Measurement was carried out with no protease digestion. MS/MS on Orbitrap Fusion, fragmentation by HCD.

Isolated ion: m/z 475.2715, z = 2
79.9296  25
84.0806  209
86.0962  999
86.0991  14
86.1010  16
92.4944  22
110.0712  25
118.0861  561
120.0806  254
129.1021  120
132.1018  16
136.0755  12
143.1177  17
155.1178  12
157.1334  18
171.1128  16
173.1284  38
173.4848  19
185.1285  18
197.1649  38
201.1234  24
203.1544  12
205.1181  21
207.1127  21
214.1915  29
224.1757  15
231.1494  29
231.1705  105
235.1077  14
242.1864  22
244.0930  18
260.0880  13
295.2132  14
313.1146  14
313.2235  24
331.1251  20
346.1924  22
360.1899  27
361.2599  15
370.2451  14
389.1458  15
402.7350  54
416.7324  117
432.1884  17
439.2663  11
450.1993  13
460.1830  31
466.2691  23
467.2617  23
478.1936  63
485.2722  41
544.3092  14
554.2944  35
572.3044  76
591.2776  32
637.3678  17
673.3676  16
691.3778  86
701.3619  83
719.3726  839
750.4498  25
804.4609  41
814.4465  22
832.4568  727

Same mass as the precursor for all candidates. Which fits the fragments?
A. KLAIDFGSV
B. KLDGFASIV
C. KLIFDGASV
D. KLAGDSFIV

D = KLAGDSFIV. Matched b and y fragment ions: 6 for A, 7 for B, 5 for C and 11 for D.

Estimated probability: 99%
Ion assignments:
- immonium K-NH3, 84.0806
- immonium L/I, 86.0962
- y1, 118.0861
- immonium F, 120.0806
- int(LA-CO), 157.1334
- int(LA), 185.1285
- int(SF-CO), 207.1127
- a2, 214.1915
- b2-H2O, 224.1757
- y2, 231.1705
- int(SF), 235.1077
- b2, 242.1864
- int(AGD), 244.0930
- int(GDS), 260.0880
- b3-H2O, 295.2132
- b3, 313.2235
- int(AGDS), 331.1251
- b7++, 360.1899
- b4, 370.2451
- b8++, 416.7324
- p-H2O++, 466.2691
- b5-H2O, 467.2617
- b5, 485.2722
- a6, 544.3092
- b6-H2O, 554.2944
- b6, 572.3044
- a7, 691.3778
- b7-H2O, 701.3619
- b7, 719.3726
- a8, 804.4609
- b8-H2O, 814.4465
- b8, 832.4568